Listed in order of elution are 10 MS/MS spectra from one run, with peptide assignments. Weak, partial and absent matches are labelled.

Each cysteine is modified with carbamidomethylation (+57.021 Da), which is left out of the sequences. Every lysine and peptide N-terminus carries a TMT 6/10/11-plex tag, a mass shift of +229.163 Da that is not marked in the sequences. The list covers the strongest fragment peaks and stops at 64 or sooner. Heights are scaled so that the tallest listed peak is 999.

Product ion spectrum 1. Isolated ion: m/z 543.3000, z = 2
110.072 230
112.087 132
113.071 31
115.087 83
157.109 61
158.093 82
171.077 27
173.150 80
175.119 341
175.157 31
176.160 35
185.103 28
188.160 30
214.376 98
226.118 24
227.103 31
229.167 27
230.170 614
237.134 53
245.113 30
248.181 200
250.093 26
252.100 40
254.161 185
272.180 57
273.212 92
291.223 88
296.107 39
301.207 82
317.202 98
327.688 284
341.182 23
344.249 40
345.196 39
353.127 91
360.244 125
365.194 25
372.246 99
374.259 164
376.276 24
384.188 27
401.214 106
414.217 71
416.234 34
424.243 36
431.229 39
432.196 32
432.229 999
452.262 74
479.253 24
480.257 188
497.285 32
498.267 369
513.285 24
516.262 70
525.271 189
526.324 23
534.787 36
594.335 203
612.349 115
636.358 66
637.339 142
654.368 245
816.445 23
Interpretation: no peptide assigned

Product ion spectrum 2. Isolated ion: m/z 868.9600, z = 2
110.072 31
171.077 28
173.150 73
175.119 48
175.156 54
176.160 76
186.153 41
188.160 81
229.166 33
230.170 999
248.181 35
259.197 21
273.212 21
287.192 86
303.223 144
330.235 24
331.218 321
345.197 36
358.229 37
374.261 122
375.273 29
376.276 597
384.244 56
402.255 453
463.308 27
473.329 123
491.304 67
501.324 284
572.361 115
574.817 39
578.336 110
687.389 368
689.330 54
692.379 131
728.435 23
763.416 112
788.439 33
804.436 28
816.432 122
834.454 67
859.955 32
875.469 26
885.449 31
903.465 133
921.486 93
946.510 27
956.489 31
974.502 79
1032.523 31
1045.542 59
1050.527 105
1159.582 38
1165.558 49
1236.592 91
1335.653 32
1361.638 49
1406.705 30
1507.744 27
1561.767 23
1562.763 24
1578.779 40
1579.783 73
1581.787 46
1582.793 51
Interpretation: SGATEASSSSAAVARR
Confidence: about even
Annotation: 175.119 -> y1; 331.218 -> y2; 402.255 -> y3; 501.324 -> y4; 572.361 -> y5; 1165.558 -> b11; 1236.592 -> b12; 1335.653 -> b13; 1406.705 -> b14; 384.244 -> y3-H2O; 974.502 -> y10-NH3; 1045.542 -> y11-NH3; 859.955 -> prec-H2O++; 230.170 -> cleaved tag

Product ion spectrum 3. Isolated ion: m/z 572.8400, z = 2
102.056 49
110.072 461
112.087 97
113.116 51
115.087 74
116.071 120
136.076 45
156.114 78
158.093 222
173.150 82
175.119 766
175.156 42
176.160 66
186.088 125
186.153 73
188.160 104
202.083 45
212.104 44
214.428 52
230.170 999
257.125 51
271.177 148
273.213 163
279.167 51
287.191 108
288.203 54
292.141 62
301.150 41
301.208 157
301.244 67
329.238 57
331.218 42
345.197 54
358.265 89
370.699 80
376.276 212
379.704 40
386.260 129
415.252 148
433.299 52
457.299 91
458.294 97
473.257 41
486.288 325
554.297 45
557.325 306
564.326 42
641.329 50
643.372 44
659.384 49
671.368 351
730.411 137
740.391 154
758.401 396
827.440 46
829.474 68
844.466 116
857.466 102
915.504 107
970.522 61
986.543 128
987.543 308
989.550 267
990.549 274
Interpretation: unknown

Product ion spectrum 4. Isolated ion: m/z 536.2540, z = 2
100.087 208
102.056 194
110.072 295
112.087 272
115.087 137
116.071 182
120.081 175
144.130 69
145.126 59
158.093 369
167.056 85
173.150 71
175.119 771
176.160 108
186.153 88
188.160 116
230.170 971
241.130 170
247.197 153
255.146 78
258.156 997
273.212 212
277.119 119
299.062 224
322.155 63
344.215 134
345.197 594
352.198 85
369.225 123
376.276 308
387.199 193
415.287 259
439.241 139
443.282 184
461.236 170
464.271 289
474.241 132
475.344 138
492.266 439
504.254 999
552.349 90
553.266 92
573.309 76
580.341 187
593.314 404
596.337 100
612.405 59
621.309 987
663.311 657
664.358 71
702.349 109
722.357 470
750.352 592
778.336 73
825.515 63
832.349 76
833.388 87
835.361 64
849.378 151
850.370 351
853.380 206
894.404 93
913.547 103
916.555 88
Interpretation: unidentified

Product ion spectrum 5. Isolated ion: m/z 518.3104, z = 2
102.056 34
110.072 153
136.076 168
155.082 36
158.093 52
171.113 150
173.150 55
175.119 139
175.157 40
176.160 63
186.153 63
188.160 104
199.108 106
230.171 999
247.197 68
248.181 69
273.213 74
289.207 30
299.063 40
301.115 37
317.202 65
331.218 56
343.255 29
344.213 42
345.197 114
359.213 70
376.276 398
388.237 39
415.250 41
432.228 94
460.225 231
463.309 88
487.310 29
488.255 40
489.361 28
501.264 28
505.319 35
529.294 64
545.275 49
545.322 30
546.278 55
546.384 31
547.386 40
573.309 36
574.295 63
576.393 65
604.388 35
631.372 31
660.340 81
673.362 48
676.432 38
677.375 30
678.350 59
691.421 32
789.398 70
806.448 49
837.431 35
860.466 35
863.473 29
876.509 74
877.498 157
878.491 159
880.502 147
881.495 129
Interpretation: unassigned

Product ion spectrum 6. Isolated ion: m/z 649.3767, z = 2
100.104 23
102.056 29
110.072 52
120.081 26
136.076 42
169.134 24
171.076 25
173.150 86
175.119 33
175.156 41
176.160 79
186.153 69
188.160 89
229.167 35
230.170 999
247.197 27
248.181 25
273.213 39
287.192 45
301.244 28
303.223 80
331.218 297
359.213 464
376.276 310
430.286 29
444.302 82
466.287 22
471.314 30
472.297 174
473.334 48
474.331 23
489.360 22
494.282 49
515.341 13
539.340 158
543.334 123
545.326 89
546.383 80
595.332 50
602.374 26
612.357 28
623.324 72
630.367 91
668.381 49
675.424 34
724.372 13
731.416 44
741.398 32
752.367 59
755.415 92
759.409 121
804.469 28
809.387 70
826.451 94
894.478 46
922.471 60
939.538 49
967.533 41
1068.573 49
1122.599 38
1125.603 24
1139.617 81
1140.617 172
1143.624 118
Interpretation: EIASEYK
Confidence: highly likely
Modifications: only the fixed ones; Monoisotopic mass: 1296.7331 Da; Error: +4.4 ppm; Matched intensity: 62%; Protein: Nebulin (Neb, A0A571BF58)
Annotation: 376.276 -> y1; 539.340 -> y2; 668.381 -> y3; 755.415 -> y4; 826.451 -> y5; 939.538 -> y6; 359.213 -> b1; 472.297 -> b2; 543.334 -> b3; 630.367 -> b4; 759.409 -> b5; 922.471 -> b6; 612.357 -> b4-H2O; 741.398 -> b5-H2O; 331.218 -> a1; 444.302 -> a2; 515.341 -> a3; 602.374 -> a4; 731.416 -> a5; 894.478 -> a6; 102.056 -> immonium E; 136.076 -> immonium Y; 230.170 -> cleaved tag

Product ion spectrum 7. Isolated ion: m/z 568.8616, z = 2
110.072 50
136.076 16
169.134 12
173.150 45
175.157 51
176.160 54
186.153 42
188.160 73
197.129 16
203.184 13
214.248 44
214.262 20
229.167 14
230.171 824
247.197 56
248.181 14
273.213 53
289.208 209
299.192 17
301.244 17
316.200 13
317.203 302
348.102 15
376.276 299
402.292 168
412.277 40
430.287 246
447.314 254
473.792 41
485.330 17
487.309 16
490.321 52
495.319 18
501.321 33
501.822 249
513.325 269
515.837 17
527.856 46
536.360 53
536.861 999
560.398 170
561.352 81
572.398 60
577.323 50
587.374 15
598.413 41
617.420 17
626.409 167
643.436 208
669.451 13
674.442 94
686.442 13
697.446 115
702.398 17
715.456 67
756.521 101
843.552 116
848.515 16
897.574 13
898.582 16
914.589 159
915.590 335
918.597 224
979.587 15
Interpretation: no peptide assigned

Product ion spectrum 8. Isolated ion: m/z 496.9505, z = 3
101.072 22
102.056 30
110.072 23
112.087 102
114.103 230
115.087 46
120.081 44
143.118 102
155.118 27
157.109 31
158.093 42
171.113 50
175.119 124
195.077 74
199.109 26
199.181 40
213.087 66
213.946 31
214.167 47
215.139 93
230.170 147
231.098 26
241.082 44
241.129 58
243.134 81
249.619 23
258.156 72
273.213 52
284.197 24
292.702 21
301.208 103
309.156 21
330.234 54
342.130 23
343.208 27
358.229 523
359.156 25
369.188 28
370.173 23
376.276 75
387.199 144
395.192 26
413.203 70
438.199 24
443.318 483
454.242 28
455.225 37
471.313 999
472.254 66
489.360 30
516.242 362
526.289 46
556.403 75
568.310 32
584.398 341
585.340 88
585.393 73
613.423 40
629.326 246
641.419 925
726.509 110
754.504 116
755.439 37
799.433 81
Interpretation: unknown

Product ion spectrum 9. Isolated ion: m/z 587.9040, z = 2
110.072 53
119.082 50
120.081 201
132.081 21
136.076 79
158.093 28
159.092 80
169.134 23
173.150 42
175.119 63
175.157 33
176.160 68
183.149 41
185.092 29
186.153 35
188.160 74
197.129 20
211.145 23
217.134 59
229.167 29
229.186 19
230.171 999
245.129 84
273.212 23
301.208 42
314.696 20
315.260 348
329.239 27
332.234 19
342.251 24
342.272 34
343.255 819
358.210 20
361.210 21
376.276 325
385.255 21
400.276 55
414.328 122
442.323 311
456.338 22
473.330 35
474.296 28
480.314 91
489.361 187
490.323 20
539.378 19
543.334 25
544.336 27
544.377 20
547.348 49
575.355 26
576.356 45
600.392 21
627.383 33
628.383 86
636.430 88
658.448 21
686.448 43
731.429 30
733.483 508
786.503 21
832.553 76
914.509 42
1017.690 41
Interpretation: none found

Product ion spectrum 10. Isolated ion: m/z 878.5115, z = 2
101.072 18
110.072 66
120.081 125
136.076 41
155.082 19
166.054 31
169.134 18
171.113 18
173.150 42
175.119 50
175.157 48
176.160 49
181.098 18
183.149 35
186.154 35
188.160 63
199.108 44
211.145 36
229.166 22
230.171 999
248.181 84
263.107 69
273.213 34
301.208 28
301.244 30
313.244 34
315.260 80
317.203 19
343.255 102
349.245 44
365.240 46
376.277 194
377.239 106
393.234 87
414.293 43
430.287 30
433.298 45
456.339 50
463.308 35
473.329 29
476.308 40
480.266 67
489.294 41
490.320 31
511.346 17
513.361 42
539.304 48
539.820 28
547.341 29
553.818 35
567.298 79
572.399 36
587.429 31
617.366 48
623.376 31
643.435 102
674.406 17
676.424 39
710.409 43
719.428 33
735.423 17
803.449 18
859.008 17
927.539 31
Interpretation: unassigned

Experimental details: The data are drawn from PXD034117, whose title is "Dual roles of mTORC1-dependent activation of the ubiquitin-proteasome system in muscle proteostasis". Organism: Mus musculus. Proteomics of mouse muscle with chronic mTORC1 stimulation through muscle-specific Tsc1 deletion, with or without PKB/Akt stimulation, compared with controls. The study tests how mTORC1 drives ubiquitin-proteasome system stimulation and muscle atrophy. Recorded for this sample: material: skeletal muscle. Cleaved with trypsin. The mass spectrometer used for acquisition was Q Exactive HF.